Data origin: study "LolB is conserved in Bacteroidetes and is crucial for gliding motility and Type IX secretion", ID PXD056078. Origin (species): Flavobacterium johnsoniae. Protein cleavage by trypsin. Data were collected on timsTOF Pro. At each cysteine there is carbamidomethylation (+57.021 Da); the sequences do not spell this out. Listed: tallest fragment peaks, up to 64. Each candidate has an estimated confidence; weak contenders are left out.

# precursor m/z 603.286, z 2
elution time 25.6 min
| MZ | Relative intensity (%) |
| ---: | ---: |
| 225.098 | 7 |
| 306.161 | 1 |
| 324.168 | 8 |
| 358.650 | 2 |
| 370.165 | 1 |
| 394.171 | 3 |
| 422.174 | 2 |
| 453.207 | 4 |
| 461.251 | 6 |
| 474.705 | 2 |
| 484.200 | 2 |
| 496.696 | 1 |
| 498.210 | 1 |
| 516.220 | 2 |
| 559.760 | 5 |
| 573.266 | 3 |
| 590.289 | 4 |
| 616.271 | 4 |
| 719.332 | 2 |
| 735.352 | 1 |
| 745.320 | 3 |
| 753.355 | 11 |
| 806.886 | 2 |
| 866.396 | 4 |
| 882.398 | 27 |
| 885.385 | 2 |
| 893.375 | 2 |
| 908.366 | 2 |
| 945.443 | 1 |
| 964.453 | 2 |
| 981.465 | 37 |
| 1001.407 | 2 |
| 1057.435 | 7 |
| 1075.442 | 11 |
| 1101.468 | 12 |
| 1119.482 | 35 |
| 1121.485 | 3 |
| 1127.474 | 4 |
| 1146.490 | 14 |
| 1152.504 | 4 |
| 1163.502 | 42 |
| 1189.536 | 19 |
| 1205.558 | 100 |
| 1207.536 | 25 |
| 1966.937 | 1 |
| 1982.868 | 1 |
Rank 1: SHVEYETANR 99%
Modified residues: none; Elemental formula: C50H76N16O19; Monoisotopic mass: 1204.5473 Da; Explained intensity: 52%; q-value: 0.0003; Taxon: Flavobacterium johnsoniae; Observed mass: 1204.557 Da; Cleavage: one end was not made by the enzyme
Fragment ions:
* 461.251 = y4
* 590.289 = y5
* 753.355 = y6
* 882.398 = y7
* 981.465 = y8
* 559.760 = y9++
* 225.098 = b2
* 324.168 = b3
* 453.207 = b4
* 616.271 = b5
* 745.320 = b6
* 516.220 = b9++
* 573.266 = y5-NH3
* 735.352 = y6-H2O
* 964.453 = y8-NH3
* 306.161 = b3-H2O
* 1205.558 = precursor